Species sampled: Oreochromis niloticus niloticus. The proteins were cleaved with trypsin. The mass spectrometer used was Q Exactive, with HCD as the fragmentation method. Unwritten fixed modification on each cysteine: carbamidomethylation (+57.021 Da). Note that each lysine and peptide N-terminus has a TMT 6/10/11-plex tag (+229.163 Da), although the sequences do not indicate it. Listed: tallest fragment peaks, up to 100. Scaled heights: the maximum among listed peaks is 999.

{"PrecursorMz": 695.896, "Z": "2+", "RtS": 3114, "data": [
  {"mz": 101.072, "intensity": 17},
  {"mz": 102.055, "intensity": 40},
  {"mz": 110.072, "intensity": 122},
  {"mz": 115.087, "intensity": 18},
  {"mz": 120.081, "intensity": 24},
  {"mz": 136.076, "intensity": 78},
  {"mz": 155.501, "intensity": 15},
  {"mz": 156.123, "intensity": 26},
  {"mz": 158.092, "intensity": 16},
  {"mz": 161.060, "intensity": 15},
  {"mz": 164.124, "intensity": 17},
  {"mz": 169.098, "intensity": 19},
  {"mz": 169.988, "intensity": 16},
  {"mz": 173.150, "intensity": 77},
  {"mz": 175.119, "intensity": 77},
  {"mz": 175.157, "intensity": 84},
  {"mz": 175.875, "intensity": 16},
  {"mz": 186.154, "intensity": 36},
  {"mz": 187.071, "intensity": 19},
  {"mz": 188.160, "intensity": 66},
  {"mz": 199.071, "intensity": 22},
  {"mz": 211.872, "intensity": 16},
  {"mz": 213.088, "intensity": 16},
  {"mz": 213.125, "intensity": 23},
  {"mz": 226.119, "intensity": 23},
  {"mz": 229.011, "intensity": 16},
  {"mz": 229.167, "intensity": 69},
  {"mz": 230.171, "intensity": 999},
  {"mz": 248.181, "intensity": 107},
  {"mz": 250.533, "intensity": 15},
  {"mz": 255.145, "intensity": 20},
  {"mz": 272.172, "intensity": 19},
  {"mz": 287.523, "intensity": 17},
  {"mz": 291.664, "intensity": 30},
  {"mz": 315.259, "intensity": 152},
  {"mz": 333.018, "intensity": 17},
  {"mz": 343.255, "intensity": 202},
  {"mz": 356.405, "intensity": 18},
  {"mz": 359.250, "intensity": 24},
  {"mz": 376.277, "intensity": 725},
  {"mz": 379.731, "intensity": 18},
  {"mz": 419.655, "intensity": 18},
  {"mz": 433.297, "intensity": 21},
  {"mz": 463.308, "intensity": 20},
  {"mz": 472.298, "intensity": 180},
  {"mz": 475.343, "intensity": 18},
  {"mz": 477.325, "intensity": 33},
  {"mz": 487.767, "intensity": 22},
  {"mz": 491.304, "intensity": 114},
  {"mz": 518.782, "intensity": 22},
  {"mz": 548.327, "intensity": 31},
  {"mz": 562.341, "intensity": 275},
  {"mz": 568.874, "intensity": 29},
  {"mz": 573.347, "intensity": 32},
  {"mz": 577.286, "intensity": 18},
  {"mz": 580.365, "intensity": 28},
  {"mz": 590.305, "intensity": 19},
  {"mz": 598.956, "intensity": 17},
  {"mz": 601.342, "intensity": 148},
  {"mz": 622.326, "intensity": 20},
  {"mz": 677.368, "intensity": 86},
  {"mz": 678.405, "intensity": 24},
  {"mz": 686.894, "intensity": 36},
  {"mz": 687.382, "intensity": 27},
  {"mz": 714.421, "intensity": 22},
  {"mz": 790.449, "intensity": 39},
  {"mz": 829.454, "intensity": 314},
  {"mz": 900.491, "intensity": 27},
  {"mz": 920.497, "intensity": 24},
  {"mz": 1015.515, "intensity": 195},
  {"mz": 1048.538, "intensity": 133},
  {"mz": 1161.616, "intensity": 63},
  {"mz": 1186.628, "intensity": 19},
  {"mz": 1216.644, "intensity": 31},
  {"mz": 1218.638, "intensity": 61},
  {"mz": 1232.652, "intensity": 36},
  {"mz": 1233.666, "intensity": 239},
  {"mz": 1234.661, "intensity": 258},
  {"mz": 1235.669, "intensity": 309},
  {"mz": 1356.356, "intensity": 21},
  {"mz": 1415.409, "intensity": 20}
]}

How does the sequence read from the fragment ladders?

The 2+ precursor at m/z 695.896 corresponds to a neutral mass of 1389.777 Da.

With water plus a proton (19.018) as the starting point, the y ladder from the C-terminus reads:
y1 376.277: +357.259 = K(+229.16)
y2 491.304: +115.027 = D
y3 562.341: +71.037 = A
y4 677.368: +115.027 = D
y5 790.449: +113.081 = L/I
y7 1048.538: +258.089 = perhaps E + E
Gap between the last y ion and the whole peptide (MH+): 342.25 = L/I with the terminal +229.16

Reading from the N-terminal end, the b series starts at a proton (1.007):
b1 343.255: +342.248 = L/I with the terminal +229.16
b2 472.298: +129.043 = E
b3 601.342: +129.044 = E
b4 714.421: +113.079 = L/I
b5 829.454: +115.033 = D
b6 900.491: +71.037 = A
b7 1015.515: +115.024 = D
From the last b ion to the whole peptide (MH+, less water): 357.26 = K(+229.16)

Result: LEELDADK, 1389.776 Da (calculated). Telling L from I takes more than these masses.

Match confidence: 0.99
Matched peaks:
Imm-E: 102.055
int(DA): 187.071
cleaved tag: 230.171
a1: 315.259
b1: 343.255
y1-NH3: 359.250
y1: 376.277
b2: 472.298
y2: 491.304
y3: 562.341
a3: 573.347
b3: 601.342
y4: 677.368
prec-H2O(2+): 686.894
prec-NH3(2+): 687.382
b4: 714.421
y5: 790.449
b5: 829.454
b6: 900.491
b7: 1015.515
y7: 1048.538